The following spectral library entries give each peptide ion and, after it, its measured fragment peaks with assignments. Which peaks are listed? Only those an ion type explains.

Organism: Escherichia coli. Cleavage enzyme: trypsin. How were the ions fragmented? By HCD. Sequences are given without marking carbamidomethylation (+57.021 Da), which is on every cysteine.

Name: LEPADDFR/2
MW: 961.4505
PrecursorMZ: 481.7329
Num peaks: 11
169.097 14 int. PA
175.119 48 y1
215.139 57 a2
243.133 23 b2
322.187 63 y2
360.669 42 y6^2+
399.152 15 int. PADD
437.216 19 y3
552.245 22 y4
623.277 52 y5
720.332 100 y6
Match probability: 0.99

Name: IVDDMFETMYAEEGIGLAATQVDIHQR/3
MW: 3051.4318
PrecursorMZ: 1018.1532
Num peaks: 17
175.119 47 y1
185.165 95 a2
213.160 54 b2
223.156 23 int. IH-CO
251.148 24 int. IH
362.102 24 int. DDM
440.237 37 y3
443.213 33 b4
553.323 38 y4
668.351 37 y5
767.419 25 y6
895.476 27 y7
996.525 51 y8
1067.566 69 y9
1138.597 78 y10
1308.704 100 y12
1478.807 32 y14
Match probability: 0.99